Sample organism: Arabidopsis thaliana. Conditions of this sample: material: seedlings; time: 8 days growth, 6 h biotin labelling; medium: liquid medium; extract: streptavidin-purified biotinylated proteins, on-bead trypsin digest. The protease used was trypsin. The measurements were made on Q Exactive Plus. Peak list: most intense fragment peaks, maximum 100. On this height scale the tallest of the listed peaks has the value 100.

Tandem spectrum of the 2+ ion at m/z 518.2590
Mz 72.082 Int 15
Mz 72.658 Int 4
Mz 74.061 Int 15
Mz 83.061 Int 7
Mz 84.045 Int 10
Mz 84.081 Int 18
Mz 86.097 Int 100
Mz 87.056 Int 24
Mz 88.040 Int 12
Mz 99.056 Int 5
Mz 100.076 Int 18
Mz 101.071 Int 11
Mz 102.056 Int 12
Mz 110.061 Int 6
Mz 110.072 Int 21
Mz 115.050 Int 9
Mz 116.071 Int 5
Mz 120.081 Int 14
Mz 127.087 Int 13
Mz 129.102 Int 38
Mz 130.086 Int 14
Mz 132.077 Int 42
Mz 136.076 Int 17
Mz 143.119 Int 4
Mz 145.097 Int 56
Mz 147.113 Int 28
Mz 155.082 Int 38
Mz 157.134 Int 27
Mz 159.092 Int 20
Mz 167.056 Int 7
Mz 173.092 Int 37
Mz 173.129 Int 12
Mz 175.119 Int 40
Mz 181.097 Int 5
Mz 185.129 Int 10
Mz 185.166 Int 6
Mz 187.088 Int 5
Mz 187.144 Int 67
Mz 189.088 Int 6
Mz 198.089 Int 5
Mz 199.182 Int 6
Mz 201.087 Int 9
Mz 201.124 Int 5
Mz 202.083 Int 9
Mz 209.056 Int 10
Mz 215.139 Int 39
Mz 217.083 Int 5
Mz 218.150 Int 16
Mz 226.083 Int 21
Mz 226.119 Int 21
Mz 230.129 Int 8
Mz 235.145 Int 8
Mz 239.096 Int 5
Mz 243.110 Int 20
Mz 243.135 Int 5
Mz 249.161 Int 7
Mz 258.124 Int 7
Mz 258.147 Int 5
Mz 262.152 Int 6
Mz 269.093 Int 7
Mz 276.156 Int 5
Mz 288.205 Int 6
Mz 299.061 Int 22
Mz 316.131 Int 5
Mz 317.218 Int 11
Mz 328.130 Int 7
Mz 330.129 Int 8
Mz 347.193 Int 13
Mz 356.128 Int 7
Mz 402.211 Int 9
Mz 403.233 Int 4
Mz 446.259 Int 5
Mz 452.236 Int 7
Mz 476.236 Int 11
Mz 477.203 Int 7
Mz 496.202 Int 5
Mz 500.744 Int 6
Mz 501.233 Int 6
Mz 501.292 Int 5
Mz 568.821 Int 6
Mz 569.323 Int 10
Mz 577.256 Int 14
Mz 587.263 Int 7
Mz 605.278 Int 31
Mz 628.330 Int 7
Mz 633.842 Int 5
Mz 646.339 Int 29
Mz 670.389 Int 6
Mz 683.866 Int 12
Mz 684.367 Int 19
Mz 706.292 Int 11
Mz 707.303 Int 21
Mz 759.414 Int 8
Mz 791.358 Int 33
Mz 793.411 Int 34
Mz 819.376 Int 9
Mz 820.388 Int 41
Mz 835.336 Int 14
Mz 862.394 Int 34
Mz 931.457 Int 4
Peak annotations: y1 at 147.113 | y2 at 218.150 | y3 at 317.218 | y4 at 446.259 | y6 at 646.339 | y7 at 793.411 | b2 at 243.110 | y1-H2O at 129.102 | y1-NH3 at 130.086 | y2-NH3 at 201.124 | y6-H2O at 628.330 | y8-H2O++ at 452.236 | b2-NH3 at 226.083 | a1 at 87.056 | imm V at 72.082 | imm E-H2O at 84.045 | imm K-NH3 at 84.081 | imm Q at 101.071 | imm E at 102.056 | imm F at 120.081
First choice: NQFEAEVAK
Confidence: confident, 99%
Mass error: +0.2 ppm
Share of listed intensity explained: 22%
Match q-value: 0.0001
Protein match: DNA-directed RNA polymerases II, IV and V subunit 11 (NRPB11, Q38859)
Observed mass: 1034.503 Da
Residues the ladder does not order: N1-Q2, E4-A5